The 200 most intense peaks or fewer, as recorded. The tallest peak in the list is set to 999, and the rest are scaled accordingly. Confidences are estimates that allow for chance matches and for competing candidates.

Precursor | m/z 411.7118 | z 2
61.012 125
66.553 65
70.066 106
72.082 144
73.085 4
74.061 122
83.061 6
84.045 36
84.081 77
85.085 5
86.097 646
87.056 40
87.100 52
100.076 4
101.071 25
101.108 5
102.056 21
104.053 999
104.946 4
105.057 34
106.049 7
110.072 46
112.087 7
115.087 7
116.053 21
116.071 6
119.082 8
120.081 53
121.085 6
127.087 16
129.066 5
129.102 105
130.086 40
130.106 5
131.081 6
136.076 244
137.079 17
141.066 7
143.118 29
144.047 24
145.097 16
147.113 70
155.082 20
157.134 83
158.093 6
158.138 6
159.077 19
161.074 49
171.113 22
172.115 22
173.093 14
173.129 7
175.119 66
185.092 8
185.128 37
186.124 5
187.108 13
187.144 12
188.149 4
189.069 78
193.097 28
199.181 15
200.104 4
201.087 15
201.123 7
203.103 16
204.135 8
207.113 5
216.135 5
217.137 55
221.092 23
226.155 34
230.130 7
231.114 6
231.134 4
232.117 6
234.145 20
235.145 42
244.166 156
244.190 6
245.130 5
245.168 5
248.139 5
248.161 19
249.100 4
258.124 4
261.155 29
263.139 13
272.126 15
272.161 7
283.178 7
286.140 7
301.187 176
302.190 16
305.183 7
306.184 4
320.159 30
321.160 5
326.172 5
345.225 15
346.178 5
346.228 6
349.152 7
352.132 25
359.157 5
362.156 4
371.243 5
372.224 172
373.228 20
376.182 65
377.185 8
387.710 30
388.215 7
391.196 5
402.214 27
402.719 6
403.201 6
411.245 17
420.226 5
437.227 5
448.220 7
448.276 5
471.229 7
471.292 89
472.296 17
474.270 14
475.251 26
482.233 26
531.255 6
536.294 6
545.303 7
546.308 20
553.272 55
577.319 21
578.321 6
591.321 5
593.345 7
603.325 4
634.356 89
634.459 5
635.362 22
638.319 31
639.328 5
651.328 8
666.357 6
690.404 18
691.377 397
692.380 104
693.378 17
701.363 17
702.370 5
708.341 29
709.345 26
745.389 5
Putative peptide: MGYVAGPK
Assignment confidence: secure, 99%
Modified residues: none
Molecular formula: C37H59N9O10S
Theoretical neutral mass: 821.4106 Da
Precursor mass error: -1.8 ppm
Matched intensity: 59%
Source protein: Aminotransferase (MXAN_3386, Q1D6Z0)
Residues: 245-252
Neutral mass: 821.409 Da
Residues whose order the peaks leave open: none
Matched peaks: 104.053 [imm M]; 691.377 [y7]; 136.076 [imm Y]; 301.187 [y3]; 372.224 [y4]; 244.166 [y2]; 72.082 [imm V]; 70.066 [imm P]; 129.102 [y1-H2O]; 692.380 [y7 13C]; 471.292 [y5]; 634.356 [y6]; 189.069 [b2]; 84.081 [imm K-NH3]; 147.113 [y1]; 161.074 [a2]; 235.145 [internal YV-CO]; 130.086 [y1-NH3]; 226.155 [y2-H2O]; 105.057 [imm M 13C]; 320.159 [internal GYV]; 143.118 [internal VA-CO]; 193.097 [internal GY-CO]; 101.071 [internal AG-CO]; 352.132 [b3]; 221.092 [internal GY]; 171.113 [internal VA]; 635.362 [y6 13C]; 373.228 [y4 13C]; 155.082 [internal GP]; 472.296 [y5 13C]; 137.079 [imm Y 13C]; 693.378 [y7 13C2]; 302.190 [y3 13C]; 127.087 [internal GP-CO]; 263.139 [internal YV]; 283.178 [y3-H2O]; 403.201 [prec-NH3(2+)]; 321.160 [internal GYV 13C]; 391.196 [internal GYVA]; 85.085 [imm K-NH3 13C]; 129.066 [internal AG]; 101.108 [imm K]; 245.168 [y2 13C]; 130.106 [y1-H2O 13C]; 73.085 [imm V 13C]

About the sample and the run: Derived from Myxococcus xanthus DK 1622. Sample details: strain: DK1622 derivative. Digestion enzyme: trypsin. Acquired on Q Exactive.